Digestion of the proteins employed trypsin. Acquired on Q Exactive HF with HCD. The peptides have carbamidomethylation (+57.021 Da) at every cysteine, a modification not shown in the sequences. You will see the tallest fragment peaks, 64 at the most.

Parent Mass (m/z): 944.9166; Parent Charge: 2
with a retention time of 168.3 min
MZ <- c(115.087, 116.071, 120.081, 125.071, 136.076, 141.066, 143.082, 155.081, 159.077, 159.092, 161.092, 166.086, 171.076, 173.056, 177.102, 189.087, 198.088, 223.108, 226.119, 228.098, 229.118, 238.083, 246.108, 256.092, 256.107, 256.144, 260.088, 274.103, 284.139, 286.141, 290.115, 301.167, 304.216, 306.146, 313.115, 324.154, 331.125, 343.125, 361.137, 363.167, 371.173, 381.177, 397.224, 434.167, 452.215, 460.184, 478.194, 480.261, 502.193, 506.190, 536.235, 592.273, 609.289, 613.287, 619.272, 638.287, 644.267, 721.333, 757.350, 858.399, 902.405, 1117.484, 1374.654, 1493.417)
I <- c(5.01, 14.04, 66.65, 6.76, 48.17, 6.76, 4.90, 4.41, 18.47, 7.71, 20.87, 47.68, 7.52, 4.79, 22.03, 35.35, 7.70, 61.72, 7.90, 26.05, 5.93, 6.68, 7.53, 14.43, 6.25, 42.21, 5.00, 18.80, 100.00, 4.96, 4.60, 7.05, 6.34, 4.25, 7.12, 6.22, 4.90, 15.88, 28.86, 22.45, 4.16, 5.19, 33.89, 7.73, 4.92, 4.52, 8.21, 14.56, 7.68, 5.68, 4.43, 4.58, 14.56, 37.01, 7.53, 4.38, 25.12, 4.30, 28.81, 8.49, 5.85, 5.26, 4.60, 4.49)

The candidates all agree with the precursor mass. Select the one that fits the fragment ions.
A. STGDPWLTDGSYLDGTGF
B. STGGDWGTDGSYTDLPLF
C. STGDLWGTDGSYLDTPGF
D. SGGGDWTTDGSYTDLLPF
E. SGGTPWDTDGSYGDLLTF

Best fit: A
Ion matches (b and y): 12 for A, 3 for B, 6 for C, 1 for D and 1 for E.

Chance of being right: 99%
Annotated peaks: immonium F at 120.081, immonium Y at 136.076, internal TG-H2O at 141.066, internal TG at 159.077, immonium W at 159.092, a2 at 161.092, y1 at 166.086, b2-H2O at 171.076, internal GD at 173.056, b2 at 189.087, y2 at 223.108, b3-H2O at 228.098, internal LD at 229.118, b3 at 246.108, internal TGD-H2O at 256.092, internal PW-CO at 256.144, internal DGS at 260.088, internal TGD at 274.103, internal PW at 284.139, internal LDG at 286.141, y3-H2O at 306.146, y3 at 324.154, internal DGTG at 331.125, b4-H2O at 343.125, b4 at 361.137, y4-H2O at 363.167, y4 at 381.177, internal PWL at 397.224, y5-H2O at 478.194, y6 at 609.289, b6 at 644.267, b7 at 757.350, b8 at 858.399, b11 at 1117.484